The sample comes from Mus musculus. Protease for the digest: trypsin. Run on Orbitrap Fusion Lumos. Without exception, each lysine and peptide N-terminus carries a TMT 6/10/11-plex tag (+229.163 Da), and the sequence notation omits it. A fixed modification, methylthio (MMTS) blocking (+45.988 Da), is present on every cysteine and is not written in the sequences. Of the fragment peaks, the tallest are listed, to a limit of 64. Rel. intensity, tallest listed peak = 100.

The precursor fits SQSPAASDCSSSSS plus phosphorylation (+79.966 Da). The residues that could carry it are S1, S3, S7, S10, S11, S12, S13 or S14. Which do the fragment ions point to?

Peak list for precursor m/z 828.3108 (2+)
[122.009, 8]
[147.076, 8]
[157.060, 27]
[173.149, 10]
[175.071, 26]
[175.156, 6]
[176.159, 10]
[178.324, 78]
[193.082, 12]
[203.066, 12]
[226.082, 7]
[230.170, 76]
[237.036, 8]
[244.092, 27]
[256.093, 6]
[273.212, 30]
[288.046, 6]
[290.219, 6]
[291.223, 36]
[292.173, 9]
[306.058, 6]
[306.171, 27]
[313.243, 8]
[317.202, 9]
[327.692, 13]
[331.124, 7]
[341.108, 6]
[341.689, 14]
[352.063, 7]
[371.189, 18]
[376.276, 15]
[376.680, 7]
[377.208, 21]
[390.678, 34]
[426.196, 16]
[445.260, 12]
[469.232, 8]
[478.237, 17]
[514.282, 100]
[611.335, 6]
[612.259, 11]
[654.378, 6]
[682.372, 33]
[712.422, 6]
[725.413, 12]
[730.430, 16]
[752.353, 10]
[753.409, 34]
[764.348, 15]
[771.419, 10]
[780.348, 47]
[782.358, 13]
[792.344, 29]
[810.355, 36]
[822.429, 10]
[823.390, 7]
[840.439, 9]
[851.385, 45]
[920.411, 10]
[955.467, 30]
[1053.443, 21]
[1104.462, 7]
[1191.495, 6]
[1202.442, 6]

The site is S3, and the peptide is written SQS[+79.9663]PAASDCSSSSS. Fits S3, not S1: b1 at 317.202 and b2 at 445.260. The evidence from b3 at 612.259, b5 at 780.348 and b6 at 851.385 fits S3 and not S7. Take b5 at 780.348, b6 at 851.385 and b8 at 1053.443: this evidence fits S3 and not S10.

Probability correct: 99%
Fragment ions: y2-H2O = 175.071 | y2 = 193.082 | cleaved tag = 230.170 | b1 = 317.202 | int(SDC) = 352.063 | b2 = 445.260 | b3-H3PO4 = 514.282 | b4-H3PO4 = 611.335 | b3 = 612.259 | b5-H3PO4 = 682.372 | a5 = 752.353 | b6-H3PO4 = 753.409 | b5 = 780.348 | a6 = 823.390 | b7-H3PO4 = 840.439 | b6 = 851.385 | b7-H2O = 920.411 | b8-H3PO4 = 955.467 | b8 = 1053.443 | b9-H3PO4 = 1104.462 | b10-H3PO4 = 1191.495 | b9 = 1202.442